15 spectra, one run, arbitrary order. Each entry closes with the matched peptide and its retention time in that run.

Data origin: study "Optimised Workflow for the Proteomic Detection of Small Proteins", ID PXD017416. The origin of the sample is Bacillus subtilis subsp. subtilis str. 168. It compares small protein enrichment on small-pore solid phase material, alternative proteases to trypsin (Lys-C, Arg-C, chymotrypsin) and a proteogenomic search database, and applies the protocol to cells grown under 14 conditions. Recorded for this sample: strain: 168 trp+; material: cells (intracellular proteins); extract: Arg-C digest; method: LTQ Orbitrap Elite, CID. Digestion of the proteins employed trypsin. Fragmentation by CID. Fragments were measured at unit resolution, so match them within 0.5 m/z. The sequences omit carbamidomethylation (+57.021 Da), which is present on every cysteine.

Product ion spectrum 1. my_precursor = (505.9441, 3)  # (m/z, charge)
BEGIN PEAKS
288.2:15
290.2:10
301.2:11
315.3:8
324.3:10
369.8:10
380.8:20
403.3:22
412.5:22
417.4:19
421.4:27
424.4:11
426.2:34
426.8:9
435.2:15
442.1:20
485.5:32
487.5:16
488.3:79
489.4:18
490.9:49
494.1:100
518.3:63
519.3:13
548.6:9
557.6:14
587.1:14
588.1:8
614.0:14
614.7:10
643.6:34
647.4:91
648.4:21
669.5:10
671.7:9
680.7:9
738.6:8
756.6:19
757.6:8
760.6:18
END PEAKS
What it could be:
  GVKILGTSLEDLDR | 0.90
Fragment matches: y2 (290.2), y5++ (324.3), y6++ (380.8), y3 (403.3), y7++ (424.4), b10-H2O++ (490.9), y4 (518.3), y4 M+1 (519.3), b11++ (557.6), b12++ (614.0), y5 (647.4), y5 M+1 (648.4), b7 (669.5), b13++ or y12-H2O++ (671.7), y12++ (680.7), b8 (756.6), b8 M+1 (757.6)
tR = 40.2 min

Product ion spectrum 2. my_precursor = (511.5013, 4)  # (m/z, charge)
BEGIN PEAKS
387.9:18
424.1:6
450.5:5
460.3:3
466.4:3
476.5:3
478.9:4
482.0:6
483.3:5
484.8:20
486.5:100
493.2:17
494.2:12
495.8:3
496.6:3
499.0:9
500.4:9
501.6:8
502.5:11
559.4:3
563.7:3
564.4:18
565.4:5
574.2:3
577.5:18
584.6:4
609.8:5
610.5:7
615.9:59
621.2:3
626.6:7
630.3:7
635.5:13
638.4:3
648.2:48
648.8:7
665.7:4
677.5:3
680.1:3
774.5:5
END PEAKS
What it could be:
  TPDGEFRDITHPINSSTR | 0.99
Fragment matches: y7++ (387.9), b5 (500.4), y5 (564.4), y5 M+1 (565.4), y15+++ (577.5), y16+++ (615.9), b11++ (635.5), y17+++ (648.2), y6 (677.5), y7 (774.5)
tR = 28.7 min

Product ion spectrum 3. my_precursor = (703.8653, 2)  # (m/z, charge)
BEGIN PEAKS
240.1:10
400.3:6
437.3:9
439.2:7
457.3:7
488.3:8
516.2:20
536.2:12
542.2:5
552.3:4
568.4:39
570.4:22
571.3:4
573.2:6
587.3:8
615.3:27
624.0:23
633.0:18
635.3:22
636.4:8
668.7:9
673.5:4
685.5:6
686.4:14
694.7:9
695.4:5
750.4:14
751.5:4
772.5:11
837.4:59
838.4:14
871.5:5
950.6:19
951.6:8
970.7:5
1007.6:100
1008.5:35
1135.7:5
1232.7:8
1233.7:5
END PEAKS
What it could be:
  AAEKGISDVVFDR | 0.99
Fragment matches: b4 (400.3), y3 (437.3), b5-H2O (439.2), b5 (457.3), y4 (536.2), b6-H2O (552.3), y10++ (568.4), b6 (570.4), b6 M+1 (571.3), y11-H2O++ (624.0), y11++ (633.0), y5 (635.3), y5 M+1 (636.4), y12++ (668.7), p-H2O++ (694.7), y6 (750.4), y6 M+1 (751.5), b8 (772.5), y7 (837.4), y7 M+1 (838.4), b9 (871.5), y8 (950.6), y8 M+1 (951.6), b10 (970.7), y9 (1007.6), y9 M+1 (1008.5), y10 (1135.7), b12 (1232.7), b12 M+1 (1233.7)
tR = 31.1 min

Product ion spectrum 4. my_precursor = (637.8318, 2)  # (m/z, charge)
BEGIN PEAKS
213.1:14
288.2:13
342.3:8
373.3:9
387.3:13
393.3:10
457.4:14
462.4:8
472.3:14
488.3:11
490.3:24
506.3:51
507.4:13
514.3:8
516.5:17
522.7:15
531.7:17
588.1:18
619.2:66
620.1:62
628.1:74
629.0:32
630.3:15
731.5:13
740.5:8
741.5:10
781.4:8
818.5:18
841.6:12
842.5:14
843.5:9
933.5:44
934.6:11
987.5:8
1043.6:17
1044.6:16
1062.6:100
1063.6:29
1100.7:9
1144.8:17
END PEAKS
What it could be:
  VIEDSTNEVIR | 0.99
Fragment matches: b2 (213.1), y2 (288.2), b3 (342.3), y3 (387.3), b4 (457.4), y4 (516.5), y5 (630.3), y6 (731.5), b7-H2O (741.5), y7 (818.5), y8 (933.5), y8 M+1 (934.6), b9 (987.5), y9 (1062.6), y9 M+1 (1063.6), b10 (1100.7)
tR = 24.8 min

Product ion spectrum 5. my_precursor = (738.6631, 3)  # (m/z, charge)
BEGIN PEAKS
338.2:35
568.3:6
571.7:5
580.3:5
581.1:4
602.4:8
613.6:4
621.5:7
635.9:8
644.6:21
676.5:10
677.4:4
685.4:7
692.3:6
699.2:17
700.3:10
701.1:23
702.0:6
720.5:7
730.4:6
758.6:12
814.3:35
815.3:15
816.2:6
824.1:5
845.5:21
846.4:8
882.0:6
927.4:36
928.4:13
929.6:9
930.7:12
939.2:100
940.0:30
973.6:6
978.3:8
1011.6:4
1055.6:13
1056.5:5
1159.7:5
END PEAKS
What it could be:
  MKKNDIDQWQLDMDDYR | 0.99
Fragment matches: y2 (338.2), y4 (568.3), b9++ (580.3), y9++ (621.5), b10++ (644.6), y10-H2O++ (676.5), y10++ (685.4), y5 (699.2), y5 M+1 (700.3), b11++ (701.1), b6 (730.4), b12++ (758.6), y6 (814.3), y6 M+1 (815.3), b13++ (824.1), b7 (845.5), b7 M+1 (846.4), y7 (927.4), y7 M+1 (928.4), b15++ (939.2), b8 (973.6), y15++ (978.3), b16-H2O++ (1011.6), y8 (1055.6), y8 M+1 (1056.5), b9 (1159.7)
tR = 36.3 min

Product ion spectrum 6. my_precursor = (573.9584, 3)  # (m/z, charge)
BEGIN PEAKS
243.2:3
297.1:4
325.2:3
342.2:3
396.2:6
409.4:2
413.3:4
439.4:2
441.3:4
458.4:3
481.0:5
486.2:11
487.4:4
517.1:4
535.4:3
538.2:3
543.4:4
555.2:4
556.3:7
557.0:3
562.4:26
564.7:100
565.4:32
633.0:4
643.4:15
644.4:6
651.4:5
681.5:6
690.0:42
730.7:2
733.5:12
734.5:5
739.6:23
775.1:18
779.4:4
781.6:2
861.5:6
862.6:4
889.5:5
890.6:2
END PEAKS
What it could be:
  GNAVNNKDQQIDYLK | 0.99
Fragment matches: b4-NH3 (325.2), b4 (342.2), b10++ (535.4), y4 (538.2), y10++ (633.0), y5 (651.4), y11++ (690.0), y12++ (739.6), y13++ (775.1), y6 (779.4)
tR = 20.5 min

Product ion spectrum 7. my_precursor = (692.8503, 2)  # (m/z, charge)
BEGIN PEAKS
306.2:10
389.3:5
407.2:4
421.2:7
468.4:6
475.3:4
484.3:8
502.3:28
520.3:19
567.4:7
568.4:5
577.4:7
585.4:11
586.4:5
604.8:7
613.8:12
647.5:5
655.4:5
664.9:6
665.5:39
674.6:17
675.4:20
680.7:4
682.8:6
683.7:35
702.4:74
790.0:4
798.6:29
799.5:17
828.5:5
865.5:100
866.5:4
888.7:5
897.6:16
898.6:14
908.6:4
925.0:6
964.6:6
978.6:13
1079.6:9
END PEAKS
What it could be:
  SAFTLYPAIDMR | 0.99
Fragment matches: y2 or b3 (306.2), b4-H2O (389.3), b4 (407.2), y3 (421.2), b5-H2O (502.3), b5 (520.3), y10-H2O++ (604.8), y10++ (613.8), a6 (655.4), p-H2O++ (683.7), y6 (702.4), y7 (865.5), y7 M+1 (866.5), b9 (964.6), y8 (978.6), y9 (1079.6)
tR = 47.5 min

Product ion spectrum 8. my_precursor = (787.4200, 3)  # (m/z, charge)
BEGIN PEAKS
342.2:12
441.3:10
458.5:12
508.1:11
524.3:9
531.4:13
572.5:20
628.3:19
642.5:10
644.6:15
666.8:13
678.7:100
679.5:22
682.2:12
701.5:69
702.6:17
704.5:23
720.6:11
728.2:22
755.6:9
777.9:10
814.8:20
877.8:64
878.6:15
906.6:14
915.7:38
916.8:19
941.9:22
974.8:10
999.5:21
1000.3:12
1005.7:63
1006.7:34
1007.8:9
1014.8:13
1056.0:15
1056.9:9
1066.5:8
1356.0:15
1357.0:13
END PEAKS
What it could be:
  SYIDKGELVPDEVTIGIVKER | 0.99
Fragment matches: y8++ (458.5), y9++ (508.1), y4 (531.4), y10++ (572.5), y17+++ (628.3), y5 (644.6), y18+++ (666.8), y12++ (678.7), y6 (701.5), y6 M+1 (702.6), y19+++ (704.5), y13++ (728.2), y7 (814.8), y16++ (877.8), b8 (906.6), y8 (915.7), y8 M+1 (916.8), y17++ (941.9), y18++ (999.5), b9 (1005.7), b9 M+1 (1006.7), y9 (1014.8), y19++ (1056.0), y12 (1356.0), y12 M+1 (1357.0)
tR = 42.7 min

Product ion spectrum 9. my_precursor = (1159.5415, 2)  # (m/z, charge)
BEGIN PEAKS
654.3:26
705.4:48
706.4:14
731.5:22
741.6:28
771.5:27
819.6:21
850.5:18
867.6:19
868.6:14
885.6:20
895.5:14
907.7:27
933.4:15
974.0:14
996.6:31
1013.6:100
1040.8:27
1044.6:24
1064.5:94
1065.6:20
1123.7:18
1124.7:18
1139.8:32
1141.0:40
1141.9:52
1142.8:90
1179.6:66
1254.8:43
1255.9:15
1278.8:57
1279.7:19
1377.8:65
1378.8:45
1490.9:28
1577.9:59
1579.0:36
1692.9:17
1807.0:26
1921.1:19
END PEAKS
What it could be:
  NKGVLNDSIVVDMNNPTCGDR | 0.99
Fragment matches: y6 (705.4), y6 M+1 (706.4), b7 (741.6), y7 (819.6), y8 (933.4), b10 (1040.8), y9 (1064.5), y9 M+1 (1065.6), b11 (1139.8), y10 (1179.6), b12 (1254.8), b12 M+1 (1255.9), y11 (1278.8), y11 M+1 (1279.7), y12 (1377.8), y12 M+1 (1378.8), y13 (1490.9), y14 (1577.9), y14 M+1 (1579.0), y15 (1692.9), y16 (1807.0)
tR = 36.6 min

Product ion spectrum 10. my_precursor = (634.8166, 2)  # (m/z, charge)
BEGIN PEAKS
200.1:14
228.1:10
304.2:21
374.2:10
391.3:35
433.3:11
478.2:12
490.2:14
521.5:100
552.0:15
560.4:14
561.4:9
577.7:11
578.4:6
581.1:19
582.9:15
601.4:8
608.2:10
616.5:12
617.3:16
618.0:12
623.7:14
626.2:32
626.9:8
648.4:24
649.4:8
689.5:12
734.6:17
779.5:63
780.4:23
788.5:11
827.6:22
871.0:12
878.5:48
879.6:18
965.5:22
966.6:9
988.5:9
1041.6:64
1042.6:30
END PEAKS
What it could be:
  NIYVMSKEER | 0.99
Fragment matches: a2 (200.1), b2 (228.1), y2 (304.2), b3-NH3 (374.2), b3 (391.3), y3 (433.3), b4 (490.2), y8++ (521.5), y4 (561.4), p-H2O++ (626.2), y5 (648.4), y5 M+1 (649.4), y6 (779.5), y6 M+1 (780.4), y7 (878.5), y7 M+1 (879.6), b8 (965.5), b8 M+1 (966.6), y8 (1041.6), y8 M+1 (1042.6)
tR = 17.1 min

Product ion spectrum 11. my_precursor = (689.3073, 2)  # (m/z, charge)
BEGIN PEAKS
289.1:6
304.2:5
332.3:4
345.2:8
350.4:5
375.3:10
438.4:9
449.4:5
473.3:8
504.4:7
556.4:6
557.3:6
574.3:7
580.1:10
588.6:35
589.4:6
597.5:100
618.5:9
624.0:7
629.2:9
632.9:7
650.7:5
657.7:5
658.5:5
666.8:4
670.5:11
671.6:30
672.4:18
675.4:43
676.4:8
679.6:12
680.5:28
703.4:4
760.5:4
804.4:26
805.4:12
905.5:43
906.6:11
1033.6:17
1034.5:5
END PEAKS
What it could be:
  LACQTEGNEAER | 0.99
Fragment matches: y2 (304.2), b3 (345.2), y3 (375.3), b4 (473.3), y4 (504.4), b5-H2O (556.4), b5-NH3 (557.3), b5 (574.3), y10-H2O++ (588.6), y10++ (597.5), y5 (618.5), y11++ (632.9), y6-NH3 (658.5), y6 (675.4), y6 M+1 (676.4), p-H2O++ (680.5), b6 (703.4), b7 (760.5), y7 (804.4), y7 M+1 (805.4), y8 (905.5), y8 M+1 (906.6), y9 (1033.6), y9 M+1 (1034.5)
tR = 11.7 min

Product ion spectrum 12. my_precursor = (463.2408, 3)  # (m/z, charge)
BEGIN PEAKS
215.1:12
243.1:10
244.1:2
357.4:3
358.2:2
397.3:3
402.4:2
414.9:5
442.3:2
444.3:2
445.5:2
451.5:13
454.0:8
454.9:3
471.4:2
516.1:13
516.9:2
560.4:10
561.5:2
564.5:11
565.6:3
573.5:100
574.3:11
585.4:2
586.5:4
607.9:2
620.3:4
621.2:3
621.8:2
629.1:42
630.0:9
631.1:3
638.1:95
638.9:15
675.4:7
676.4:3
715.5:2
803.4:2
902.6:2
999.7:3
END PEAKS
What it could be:
  IEDKVKDYYSK | 0.99
Fragment matches: a2 (215.1), b2 (243.1), b6++ (357.4), y3 (397.3), y6++ (402.4), y7++ (451.5), y8++ (516.1), y4 (560.4), y4 M+1 (561.5), y9-H2O++ (564.5), y9++ (573.5), b5 (585.4), y10-H2O++ (629.1), y10++ (638.1), y5 (675.4), y5 M+1 (676.4), y6 (803.4), y7 (902.6)
tR = 16.6 min

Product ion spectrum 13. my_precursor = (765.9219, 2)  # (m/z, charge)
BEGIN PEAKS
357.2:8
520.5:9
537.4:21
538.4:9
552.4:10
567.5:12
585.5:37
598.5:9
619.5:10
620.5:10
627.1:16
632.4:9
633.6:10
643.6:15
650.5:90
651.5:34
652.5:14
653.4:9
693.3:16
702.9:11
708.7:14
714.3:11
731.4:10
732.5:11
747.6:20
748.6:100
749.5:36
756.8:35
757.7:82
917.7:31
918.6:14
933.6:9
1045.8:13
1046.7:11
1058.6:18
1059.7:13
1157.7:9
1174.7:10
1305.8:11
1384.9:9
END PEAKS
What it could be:
  NLEEKGKTELLEK | 0.99
Fragment matches: b3 (357.2), y11-H2O++ or a6 (643.6), b12++ (693.3), y6 (732.5), p-H2O++ (756.8), y8 (917.7), y8 M+1 (918.6), y9 (1045.8), y9 M+1 (1046.7), y10-NH3 (1157.7), y10 (1174.7), b12 (1384.9)
tR = 18.1 min

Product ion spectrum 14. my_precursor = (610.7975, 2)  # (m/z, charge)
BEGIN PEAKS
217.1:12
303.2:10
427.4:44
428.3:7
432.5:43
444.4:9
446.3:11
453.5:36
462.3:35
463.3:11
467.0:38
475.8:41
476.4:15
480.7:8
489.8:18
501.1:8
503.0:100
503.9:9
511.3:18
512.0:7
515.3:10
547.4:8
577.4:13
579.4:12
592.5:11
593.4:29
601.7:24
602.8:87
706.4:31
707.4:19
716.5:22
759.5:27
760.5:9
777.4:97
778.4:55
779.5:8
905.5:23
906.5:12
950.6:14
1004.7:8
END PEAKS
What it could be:
  SEVKAEDTWR | 0.99
Fragment matches: b2 (217.1), b4-NH3 (427.4), b4-NH3 M+1 (428.3), b4 (444.4), y7++ (453.5), y3 (462.3), y3 M+1 (463.3), y8++ (503.0), b5 (515.3), y4 (577.4), p-H2O++ (601.7), p-NH3++ (602.8), y5 (706.4), b7 (759.5), b7 M+1 (760.5), y6 (777.4), y6 M+1 (778.4), y7 (905.5), y7 M+1 (906.5), y8 (1004.7)
tR = 16.2 min

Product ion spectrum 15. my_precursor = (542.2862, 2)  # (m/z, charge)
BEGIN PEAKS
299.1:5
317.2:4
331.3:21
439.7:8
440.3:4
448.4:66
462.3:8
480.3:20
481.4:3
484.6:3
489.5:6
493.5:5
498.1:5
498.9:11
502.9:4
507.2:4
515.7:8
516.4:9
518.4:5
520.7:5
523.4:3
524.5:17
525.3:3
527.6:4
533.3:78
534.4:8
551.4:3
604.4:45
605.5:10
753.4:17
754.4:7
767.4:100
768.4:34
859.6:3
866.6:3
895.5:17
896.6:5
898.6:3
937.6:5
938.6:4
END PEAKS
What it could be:
  STKYASDLAK | 0.99
Fragment matches: b3-H2O (299.1), b3 (317.2), y3 (331.3), y8++ (448.4), b4-H2O (462.3), b4 (480.3), b4 M+1 (481.4), y9++ (498.9), y5-NH3 (516.4), a5 (523.4), b5 (551.4), y6 (604.4), y6 M+1 (605.5), b7 (753.4), b7 M+1 (754.4), y7 (767.4), y7 M+1 (768.4), y8 (895.5), y8 M+1 (896.6), b9 (937.6), b9 M+1 (938.6)
tR = 11.8 min